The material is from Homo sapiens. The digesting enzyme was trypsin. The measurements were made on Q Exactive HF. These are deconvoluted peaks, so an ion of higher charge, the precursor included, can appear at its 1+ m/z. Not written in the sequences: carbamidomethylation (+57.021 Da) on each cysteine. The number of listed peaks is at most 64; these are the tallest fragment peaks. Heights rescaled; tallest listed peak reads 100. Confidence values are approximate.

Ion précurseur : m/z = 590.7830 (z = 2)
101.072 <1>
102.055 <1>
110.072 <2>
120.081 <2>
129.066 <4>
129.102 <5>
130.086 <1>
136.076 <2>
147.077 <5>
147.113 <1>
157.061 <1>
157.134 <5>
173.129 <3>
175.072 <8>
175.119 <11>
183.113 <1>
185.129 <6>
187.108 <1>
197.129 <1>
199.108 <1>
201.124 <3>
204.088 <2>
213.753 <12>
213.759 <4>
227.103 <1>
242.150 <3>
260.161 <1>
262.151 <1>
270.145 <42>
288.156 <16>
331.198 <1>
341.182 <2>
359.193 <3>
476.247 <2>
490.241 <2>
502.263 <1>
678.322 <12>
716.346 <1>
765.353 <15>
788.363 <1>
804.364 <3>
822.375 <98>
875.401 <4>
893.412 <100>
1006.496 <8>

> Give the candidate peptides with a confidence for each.
#1 SSIAGSSTWER - firm, 99%

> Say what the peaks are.
175.119 [y_1] | 490.241 [y_3] | 678.322 [y_5] | 765.353 [y_6] | 822.375 [y_7] | 893.412 [y_8] | 1006.496 [y_9] | 175.072 [b_2] | 288.156 [b_3] | 359.193 [b_4] | 804.364 [y_7-H2O] | 875.401 [y_8-H2O] | 157.061 [b_2-H2O] | 270.145 [b_3-H2O] | 341.182 [b_4-H2O] | 147.077 [a_2] | 260.161 [a_3] | 331.198 [a_4] | 101.072 [AG-CO internal] | 129.066 [AG internal] | 157.134 [IA-CO internal] | 173.129 [SI-CO internal] | 183.113 [SI-H2O internal] | 185.129 [IA internal] | 201.124 [SI internal] | 242.150 [IAG internal] | 102.055 [Imm-E]

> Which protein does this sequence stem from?
Equilibrative nucleoside transporter 1 (SLC29A1, Q99808), residues 316 to 326.

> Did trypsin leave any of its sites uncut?
There are none.

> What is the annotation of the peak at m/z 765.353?
That's y_6 at m/z 765.353, in other words the last 6 residues (SSTWER), charge 1+.